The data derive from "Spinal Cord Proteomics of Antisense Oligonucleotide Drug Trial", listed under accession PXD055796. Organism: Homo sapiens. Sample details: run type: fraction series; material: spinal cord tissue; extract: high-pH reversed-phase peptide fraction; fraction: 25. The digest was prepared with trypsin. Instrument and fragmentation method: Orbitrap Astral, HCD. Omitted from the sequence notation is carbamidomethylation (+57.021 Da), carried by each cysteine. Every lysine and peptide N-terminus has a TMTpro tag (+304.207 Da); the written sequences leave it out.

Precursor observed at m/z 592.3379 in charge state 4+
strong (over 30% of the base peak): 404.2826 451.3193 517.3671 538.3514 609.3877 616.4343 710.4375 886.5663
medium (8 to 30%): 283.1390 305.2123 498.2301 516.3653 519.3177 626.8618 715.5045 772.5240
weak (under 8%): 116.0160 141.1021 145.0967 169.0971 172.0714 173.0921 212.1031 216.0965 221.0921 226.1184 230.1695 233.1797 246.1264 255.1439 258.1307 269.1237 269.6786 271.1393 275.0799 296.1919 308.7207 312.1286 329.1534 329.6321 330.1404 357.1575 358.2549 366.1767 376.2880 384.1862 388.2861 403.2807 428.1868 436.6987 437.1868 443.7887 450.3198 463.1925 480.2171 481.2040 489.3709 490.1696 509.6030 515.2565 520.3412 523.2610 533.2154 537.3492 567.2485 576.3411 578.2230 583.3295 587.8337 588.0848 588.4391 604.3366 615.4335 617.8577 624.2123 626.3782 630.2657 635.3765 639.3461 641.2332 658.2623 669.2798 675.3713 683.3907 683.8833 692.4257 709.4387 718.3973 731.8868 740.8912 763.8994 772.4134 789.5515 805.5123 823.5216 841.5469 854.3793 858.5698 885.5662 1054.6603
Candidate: VIVVGNPANTNCLTASK
Conf.: 99%
Chemical formula: C90[13C]14H178N24[15N]4O31S
Theoretical neutral mass: 2365.3285 Da
Intensity explained: 75%
Source protein: Malate dehydrogenase, cytoplasmic (MDH1, P40925)
Protein's organism: Homo sapiens
Order not shown by the fragments: P7-A8, N9-C12
Annotated peaks:
141.1021	int. PA-CO
145.0967	int. TA-CO
169.0971	int. PA
172.0714	int. GN
173.0921	int. TA
212.1031	int. NP
216.0965	int. NT
269.1237	int. GNP
269.6786	y2²⁺
271.1393	int. VGN
275.0799	int. NC
283.1390	int. NPA
296.1919	y3-H2O²⁺
305.2123	intact tag
312.1286	int. NTN-H2O
330.1404	int. NTN
376.2880	a1
384.1862	int. PANT
404.2826	b1
451.3193	y1
489.3709	a2
490.1696	int. NTNC
498.2301	int. PANTN
517.3671	b2
520.3412	y2-H2O
538.3514	y2
587.8337	prec-H2O⁴⁺
588.0848	prec-NH3⁴⁺
588.4391	a3
609.3877	y3
616.4343	b3
658.2623	int. PANTNC
692.4257	y4-H2O
710.4375	y4
715.5045	b4
731.8868	y11-H2O²⁺
740.8912	y11²⁺
772.5240	b5
805.5123	y5-H2O
823.5216	y5
858.5698	a6
886.5663	b6
1054.6603	b8